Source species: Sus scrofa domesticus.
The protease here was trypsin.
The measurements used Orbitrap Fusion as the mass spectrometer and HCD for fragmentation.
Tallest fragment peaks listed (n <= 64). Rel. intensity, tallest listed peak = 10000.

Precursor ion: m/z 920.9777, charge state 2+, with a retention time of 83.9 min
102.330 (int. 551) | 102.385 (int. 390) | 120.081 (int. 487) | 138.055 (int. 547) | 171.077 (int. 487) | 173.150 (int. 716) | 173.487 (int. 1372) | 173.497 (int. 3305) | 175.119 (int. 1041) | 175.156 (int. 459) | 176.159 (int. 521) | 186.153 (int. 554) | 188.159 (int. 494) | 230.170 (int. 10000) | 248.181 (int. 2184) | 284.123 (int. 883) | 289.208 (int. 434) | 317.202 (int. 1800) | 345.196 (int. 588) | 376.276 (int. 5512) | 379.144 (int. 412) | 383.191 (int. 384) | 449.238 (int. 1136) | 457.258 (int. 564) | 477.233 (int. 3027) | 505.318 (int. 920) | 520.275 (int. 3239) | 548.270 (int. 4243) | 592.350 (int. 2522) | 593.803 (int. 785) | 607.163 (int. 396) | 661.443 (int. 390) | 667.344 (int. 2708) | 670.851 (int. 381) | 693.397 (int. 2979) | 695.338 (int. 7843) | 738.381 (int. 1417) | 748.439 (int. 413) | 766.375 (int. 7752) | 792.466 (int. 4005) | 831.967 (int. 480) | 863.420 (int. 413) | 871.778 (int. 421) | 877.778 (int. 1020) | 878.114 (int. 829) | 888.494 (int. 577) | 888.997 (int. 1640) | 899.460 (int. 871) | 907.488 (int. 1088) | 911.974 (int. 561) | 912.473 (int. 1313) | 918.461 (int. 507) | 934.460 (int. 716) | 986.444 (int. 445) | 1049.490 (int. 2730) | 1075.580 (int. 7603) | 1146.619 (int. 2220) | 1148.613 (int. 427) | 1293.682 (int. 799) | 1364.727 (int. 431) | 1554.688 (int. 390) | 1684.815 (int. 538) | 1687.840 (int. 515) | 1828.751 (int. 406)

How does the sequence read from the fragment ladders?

The precursor sits at m/z 920.9777 with charge 2+, so the neutral mass is 1839.941 Da.

y ions read from the C-terminal end; the starting point is water plus a proton (19.018):
y1 376.276: +357.258 = K(+229.16)
y2 505.318: +129.042 = E
y3 592.350: +87.032 = S
y4 693.397: +101.047 = T
y5 792.466: +99.069 = V
y6 907.488: +115.022 = D
y8 1075.580: +168.092 = a gap that could be A + P
y9 1146.619: +71.039 = A
y10 1293.682: +147.063 = F
y11 1364.727: +71.045 = A
Beyond the last y ion, up to the whole peptide (MH+): 476.22 = a gap that could be C(+57.02) + S, after taking off the terminal +229.16

b ladder, read from the N-terminal end, beginning with a proton (1.007):
b1 317.202: +316.195 = S with the terminal +229.16
b2 477.233: +160.031 = C(+57.02)
b3 548.270: +71.037 = A
b4 695.338: +147.068 = F
b5 766.375: +71.037 = A
b6 863.420: +97.045 = P
b7 934.460: +71.040 = A
b8 1049.490: +115.030 = D

Answer: the peptide is [TMT6plex]-SC[Carbamidomethyl]AFAPADVTSEK[TMT6plex], with calculated mass 1839.944 Da.

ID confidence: almost certain
Annotated peaks: 230.170 -> intact tag; 695.338 -> b4; 766.375 -> b5; 1075.580 -> y8; 376.276 -> y1; 548.270 -> b3; 792.466 -> y5; 520.275 -> a3; 477.233 -> b2; 693.397 -> y4; 1049.490 -> b8; 667.344 -> a4; 592.350 -> y3; 1146.619 -> y9; 317.202 -> b1; 738.381 -> a5; 912.473 -> precursor-NH3^2; 449.238 -> a2; 907.488 -> y6; 505.318 -> y2; 284.123 -> internal PAD; 1293.682 -> y10; 934.460 -> b7; 911.974 -> precursor-H2O^2; 120.081 -> imm F; 289.208 -> a1; 1364.727 -> y11; 863.420 -> b6; 379.144 -> internal C[Carbamidomethyl]AF; 383.191 -> internal PADV